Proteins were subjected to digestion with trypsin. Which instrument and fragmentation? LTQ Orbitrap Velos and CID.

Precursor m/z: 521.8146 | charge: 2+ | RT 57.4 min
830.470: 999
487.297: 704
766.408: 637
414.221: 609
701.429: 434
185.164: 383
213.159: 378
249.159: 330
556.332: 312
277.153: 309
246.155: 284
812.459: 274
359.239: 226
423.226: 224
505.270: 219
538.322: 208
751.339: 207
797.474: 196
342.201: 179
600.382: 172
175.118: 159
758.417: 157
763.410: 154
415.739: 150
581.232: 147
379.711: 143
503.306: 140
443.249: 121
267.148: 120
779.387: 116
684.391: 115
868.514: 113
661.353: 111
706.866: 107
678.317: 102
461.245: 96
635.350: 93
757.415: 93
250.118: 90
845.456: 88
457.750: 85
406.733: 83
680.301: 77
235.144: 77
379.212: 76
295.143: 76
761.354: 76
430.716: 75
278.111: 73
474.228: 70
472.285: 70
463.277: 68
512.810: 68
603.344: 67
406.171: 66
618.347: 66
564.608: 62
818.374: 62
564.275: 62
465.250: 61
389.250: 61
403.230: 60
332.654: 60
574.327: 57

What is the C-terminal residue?
R, arginine.

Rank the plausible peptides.
#1 VLETIQLAR (confidence 99%)

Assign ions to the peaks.
* 175.118 = y1+
* 185.164 = a2+
* 213.159 = b2+
* 246.155 = y2+
* 342.201 = b3+
* 359.239 = y3+
* 406.733 = y7-H2O++
* 415.739 = y7++
* 443.249 = b4+
* 463.277 = y8-H2O++
* 472.285 = y8++
* 487.297 = y4+
* 512.810 = precursor-H2O++
* 538.322 = b5-H2O+
* 556.332 = b5+
* 600.382 = y5+
* 684.391 = b6+
* 701.429 = y6+
* 797.474 = b7+
* 812.459 = y7-H2O+
* 830.470 = y7+
* 868.514 = b8+